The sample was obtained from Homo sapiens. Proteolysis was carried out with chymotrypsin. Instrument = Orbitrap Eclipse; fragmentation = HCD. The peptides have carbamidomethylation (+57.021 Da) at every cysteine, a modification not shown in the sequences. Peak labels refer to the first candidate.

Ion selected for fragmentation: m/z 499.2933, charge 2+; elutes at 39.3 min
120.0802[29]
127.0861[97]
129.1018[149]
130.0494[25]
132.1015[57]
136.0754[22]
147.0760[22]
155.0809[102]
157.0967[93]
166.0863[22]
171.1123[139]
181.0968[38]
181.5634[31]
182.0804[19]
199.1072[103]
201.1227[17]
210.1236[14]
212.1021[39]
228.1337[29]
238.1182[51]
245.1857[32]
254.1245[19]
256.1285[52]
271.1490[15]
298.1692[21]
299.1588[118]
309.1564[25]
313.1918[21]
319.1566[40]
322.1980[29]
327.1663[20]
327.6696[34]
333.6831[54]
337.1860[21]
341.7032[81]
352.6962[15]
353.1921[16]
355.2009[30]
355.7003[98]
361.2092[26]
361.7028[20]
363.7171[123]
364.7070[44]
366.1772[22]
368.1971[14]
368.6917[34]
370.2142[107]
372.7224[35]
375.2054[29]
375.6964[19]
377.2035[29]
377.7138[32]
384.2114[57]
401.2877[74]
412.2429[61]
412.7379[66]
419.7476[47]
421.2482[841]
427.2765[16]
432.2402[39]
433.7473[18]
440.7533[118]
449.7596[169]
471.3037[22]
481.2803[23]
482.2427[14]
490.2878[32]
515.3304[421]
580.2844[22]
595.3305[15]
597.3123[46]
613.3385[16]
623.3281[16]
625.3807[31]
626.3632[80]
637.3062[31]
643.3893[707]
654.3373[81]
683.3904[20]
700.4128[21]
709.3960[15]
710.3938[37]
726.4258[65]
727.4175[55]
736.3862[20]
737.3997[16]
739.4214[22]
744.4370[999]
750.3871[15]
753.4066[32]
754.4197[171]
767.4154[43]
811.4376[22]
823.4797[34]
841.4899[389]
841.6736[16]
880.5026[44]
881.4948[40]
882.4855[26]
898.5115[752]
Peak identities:
m/z 132.1015: y1
m/z 245.1857: y2
m/z 401.2877: y3
m/z 515.3304: y4
m/z 643.3893: y5
m/z 322.1980: y5(2+)
m/z 744.4370: y6
m/z 372.7224: y6(2+)
m/z 841.4899: y7
m/z 421.2482: y7(2+)
m/z 898.5115: y8
m/z 449.7596: y8(2+)
m/z 157.0967: b2
m/z 355.2009: b4
m/z 753.4066: b7
m/z 377.2035: b7(2+)
m/z 433.7473: b8(2+)
m/z 626.3632: y5-NH3
m/z 726.4258: y6-H2O
m/z 727.4175: y6-NH3
m/z 363.7171: y6-H2O(2+)
m/z 823.4797: y7-H2O
m/z 412.2429: y7-H2O(2+)
m/z 412.7379: y7-NH3(2+)
m/z 880.5026: y8-H2O
m/z 440.7533: y8-H2O(2+)
m/z 337.1860: b4-H2O
m/z 368.1971: b7-H2O(2+)
m/z 368.6917: b7-NH3(2+)
m/z 129.1018: a2
m/z 490.2878: p-H2O(2+)
m/z 127.0861: int. GP-CO
m/z 155.0809: int. GP
m/z 171.1123: int. PT-CO
m/z 181.0968: int. PT-H2O
m/z 199.1072: int. PT
m/z 238.1182: int. GPT-H2O
m/z 256.1285: int. GPT
m/z 271.1490: int. NR
m/z 309.1564: int. PTQ-H2O
m/z 327.1663: int. PTQ
m/z 597.3123: int. PTQNR
m/z 710.3938: int. PTQNRI
Best match: VGPTQNRIL (prob. 99%)
Elemental formula: C43H76N14O13
Monoisotopic mass: 996.5716 Da
Precursor error: +0.4 ppm
Share of listed intensity explained: 76%
Cleavages seen: 8 of 8
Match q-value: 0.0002
Residues the ladder does not order: none